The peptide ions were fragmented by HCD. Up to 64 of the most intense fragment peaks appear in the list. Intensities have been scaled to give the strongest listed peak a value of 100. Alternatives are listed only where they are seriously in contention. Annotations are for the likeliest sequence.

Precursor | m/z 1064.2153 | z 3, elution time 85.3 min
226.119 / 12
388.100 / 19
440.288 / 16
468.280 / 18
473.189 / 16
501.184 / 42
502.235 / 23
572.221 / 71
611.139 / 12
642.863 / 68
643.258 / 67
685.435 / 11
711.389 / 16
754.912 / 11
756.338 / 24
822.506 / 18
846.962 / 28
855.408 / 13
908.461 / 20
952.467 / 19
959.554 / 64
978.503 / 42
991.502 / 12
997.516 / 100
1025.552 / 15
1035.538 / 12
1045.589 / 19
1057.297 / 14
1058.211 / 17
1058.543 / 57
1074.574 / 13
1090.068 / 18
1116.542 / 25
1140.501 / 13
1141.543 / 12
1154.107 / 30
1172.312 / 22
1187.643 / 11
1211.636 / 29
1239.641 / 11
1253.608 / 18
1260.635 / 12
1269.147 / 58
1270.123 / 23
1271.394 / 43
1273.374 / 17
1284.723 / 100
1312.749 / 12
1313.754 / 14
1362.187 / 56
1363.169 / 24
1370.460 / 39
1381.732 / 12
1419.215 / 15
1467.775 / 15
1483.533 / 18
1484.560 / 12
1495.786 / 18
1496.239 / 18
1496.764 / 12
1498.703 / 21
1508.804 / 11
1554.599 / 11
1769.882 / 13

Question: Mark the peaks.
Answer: y6 (685.435); y7 +H (822.506); y8 +H (959.554); y9 +D (1074.574); y10 +L (1187.643); y11 +P (1284.723); y11++ (642.863); y12++ +H (711.389); y13 +S (1508.804); y13++ (754.912); y15++ +LA (846.962); y18++ +LED (1025.552); y19++ +E (1090.068); y20++ +K (1154.107); y21++ +D (1211.636); y22++ +D (1269.147); y23++ +W (1362.187); y25+++ +PI (978.503); y26++ +G (1495.786); y26+++ (997.516); b5 (468.280); b10 (1141.543); b13 +LED (1498.703); b16 +LAS (1769.882); b20++ (1116.542); b22++ +HH (1253.608); y22-NH3++ (1260.635); a5 (440.288); p-H2O+++ (1058.211); p-NH3+++ (1058.543)

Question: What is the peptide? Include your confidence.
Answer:
  SLGPIWDDKELEDLASHPLDHHLVQLGR (almost certain, 99%)